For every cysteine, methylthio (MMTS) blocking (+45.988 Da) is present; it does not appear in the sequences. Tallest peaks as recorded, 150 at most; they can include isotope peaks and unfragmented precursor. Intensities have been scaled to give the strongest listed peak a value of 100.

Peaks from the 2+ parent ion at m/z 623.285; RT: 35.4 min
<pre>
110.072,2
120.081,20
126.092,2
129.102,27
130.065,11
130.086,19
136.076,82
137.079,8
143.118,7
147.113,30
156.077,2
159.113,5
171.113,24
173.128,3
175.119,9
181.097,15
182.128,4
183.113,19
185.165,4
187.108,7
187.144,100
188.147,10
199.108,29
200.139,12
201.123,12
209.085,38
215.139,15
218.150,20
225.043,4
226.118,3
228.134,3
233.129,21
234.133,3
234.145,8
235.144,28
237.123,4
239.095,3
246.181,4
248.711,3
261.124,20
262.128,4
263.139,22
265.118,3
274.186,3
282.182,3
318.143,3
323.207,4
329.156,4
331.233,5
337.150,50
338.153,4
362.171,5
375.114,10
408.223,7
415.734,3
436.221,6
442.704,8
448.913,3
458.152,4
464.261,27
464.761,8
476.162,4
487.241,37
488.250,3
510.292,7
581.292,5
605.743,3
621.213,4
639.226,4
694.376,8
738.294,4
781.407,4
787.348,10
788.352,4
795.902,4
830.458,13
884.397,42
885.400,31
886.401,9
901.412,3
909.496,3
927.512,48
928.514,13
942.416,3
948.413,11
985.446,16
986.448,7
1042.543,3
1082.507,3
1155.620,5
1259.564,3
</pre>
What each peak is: y1 +K at 147.113 | y2 +V at 246.181 | y4 +TY at 510.292 | y6 +CQ at 787.348 | y7 +P at 884.397 | y7(2+) at 442.704 | y8 +T at 985.446 | y9 +P at 1082.507 | b2 +YP at 261.124 | b3 +T at 362.171 | y1-H2O at 129.102 | y1-NH3 at 130.086 | a2 at 233.129 | int(PCQ) at 375.114 | int(TPCQ) at 476.162 | int(PCQTY) at 639.226 | int(PCQTYV) at 738.294 | immonium Y at 136.076 | immonium Y 13C at 137.079 | a2 13C at 234.133 | b2 13C at 262.128 | y6 13C at 788.352 | y7 13C at 885.400 | y7 13C2 at 886.401 | y8 13C at 986.448
Sequence: YPTPCQTYVK, probability 0.99
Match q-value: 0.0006 | Organism: Homo sapiens | Order taken from the database: C5-Q6, T7-Y8

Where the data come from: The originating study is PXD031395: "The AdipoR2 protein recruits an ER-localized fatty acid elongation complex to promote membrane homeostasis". The study's record names Caenorhabditis elegans and Homo sapiens. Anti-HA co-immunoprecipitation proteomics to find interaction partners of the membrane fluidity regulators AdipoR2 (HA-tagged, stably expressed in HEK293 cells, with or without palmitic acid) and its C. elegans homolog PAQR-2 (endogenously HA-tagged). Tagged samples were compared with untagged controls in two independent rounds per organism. Sample details: strain: HEK293; material: cells; genotype: HA::AdipoR2 stable expression; extract: anti-HA immunoprecipitate; method: Q Exactive HF, HCD. Cleaved with trypsin. Which fragmentation method? HCD.